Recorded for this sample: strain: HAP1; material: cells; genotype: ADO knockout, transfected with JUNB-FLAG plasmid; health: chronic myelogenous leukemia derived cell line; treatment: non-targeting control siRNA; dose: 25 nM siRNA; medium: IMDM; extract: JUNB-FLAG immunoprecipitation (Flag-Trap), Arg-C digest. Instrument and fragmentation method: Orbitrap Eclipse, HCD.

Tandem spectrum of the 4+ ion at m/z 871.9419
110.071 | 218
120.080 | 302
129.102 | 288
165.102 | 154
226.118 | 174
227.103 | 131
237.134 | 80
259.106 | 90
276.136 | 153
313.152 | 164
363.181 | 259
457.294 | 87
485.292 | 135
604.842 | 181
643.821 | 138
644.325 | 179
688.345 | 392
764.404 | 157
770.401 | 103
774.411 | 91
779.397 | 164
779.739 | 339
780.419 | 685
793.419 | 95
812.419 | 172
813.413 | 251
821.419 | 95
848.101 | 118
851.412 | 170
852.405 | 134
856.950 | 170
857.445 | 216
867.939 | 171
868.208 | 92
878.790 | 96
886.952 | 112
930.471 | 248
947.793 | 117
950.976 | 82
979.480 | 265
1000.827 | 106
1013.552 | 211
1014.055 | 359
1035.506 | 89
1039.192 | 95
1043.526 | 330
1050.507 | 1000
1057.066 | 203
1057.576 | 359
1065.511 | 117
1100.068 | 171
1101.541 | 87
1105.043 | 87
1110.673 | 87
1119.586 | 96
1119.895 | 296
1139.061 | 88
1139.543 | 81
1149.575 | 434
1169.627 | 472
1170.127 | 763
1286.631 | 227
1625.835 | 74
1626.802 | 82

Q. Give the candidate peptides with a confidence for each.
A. KGWIPRLLEDFGDGGAFPEIHVAQYPLDMGR (confidence 0.99)

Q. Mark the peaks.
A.
1050.507,y9+
1149.575,y10+
688.345,y6+
1043.526,b19++
120.080,F immonium
979.480,y8+
363.181,y3+
813.413,y14++
930.471,b17++
1286.631,y11+
110.071,H immonium
857.445,b16++ 13C
604.842,b10++
644.325,y11++ 13C
812.419,b22+++
1100.068,b20++
851.412,y7+
856.950,b16++
779.397,b21+++
764.404,b13++
276.136,int GAF
643.821,y11++
485.292,b4+
227.103,int PE
1065.511,y20++
886.952,y15++
1000.827,y27+++
878.790,b24+++
821.419,b15++
1139.061,y21++
457.294,a4+
950.976,y17++
237.134,int HV
1625.835,y14+

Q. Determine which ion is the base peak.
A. The signal at m/z 1050.507 corresponds to y9+, namely the last 9 residues (AQYPLDMGR), charge 1+.

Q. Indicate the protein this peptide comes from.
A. SNW domain-containing protein 1 (SNW1, Q13573), residues 48 to 78.

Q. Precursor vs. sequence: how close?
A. The m/z calculates to 871.9422, so the error is -0.4 ppm.

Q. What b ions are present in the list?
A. b4, b10, b13, b15, b16, b17, b19, b20, b21, b22 and b24.